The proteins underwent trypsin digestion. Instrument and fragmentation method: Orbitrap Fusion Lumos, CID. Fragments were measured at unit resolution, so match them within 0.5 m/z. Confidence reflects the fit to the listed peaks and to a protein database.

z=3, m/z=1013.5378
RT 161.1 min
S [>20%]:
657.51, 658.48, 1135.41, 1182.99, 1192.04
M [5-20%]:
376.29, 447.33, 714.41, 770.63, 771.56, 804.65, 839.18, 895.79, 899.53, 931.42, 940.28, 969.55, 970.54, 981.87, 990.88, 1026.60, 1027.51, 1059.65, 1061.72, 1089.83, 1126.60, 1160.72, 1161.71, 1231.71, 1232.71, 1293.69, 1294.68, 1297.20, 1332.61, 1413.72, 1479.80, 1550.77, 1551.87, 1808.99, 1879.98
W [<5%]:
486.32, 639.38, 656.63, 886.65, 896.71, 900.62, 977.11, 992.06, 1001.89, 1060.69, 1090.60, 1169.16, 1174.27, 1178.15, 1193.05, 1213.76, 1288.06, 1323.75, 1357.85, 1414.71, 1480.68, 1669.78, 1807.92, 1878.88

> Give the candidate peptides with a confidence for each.
[+229.1629]-GQAGGGGPGTGPGLGEAGSLATC[+57.0215]ELPLAK[+229.1629]
Confidence: confident

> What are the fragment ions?
y1: 376.29
y2: 447.33
b3: 486.32
b6-H2O: 639.38
y4: 657.51
y4 isotope: 658.48
b7: 714.41
y5: 770.63
b18²⁺: 804.65
b20-H2O²⁺: 895.79
y6: 899.53
y6 isotope: 900.62
b21²⁺: 940.28
b10: 969.55
b10 isotope: 970.54
b22-H2O²⁺: 981.87
b11: 1026.60
b11 isotope: 1027.51
y7: 1059.65
y7 isotope: 1060.69
b23-H2O²⁺: 1061.72
b24²⁺: 1135.41
y8: 1160.72
y8 isotope: 1161.71
b25-H2O²⁺ or y23-H2O²⁺: 1182.99
y23²⁺ or b25²⁺: 1192.04
y9-H2O: 1213.76
y9: 1231.71
y9 isotope: 1232.71
b14: 1293.69
b14 isotope: 1294.68
b16: 1479.80
b16 isotope: 1480.68
b17: 1550.77
b17 isotope: 1551.87
b20: 1807.92
b21: 1878.88